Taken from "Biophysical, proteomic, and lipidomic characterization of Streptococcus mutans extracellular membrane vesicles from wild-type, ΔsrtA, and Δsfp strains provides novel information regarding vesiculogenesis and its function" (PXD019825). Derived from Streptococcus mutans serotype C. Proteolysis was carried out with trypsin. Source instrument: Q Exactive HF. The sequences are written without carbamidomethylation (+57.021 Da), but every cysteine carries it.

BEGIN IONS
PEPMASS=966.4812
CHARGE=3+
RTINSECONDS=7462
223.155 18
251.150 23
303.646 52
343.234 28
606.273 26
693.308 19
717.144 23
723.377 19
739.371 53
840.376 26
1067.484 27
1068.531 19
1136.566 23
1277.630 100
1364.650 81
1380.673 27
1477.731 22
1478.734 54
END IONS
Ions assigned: y6^2 = 303.646; y6 = 606.273; y7 = 693.308; y14^2 = 739.371; y8 = 840.376; y10 = 1067.484; y12 = 1277.630; y13 = 1364.650; y14 = 1477.731
Peptide: ENKGDLVTVAETYISPINLFSGTEN(deam)GK (prob. 0.80)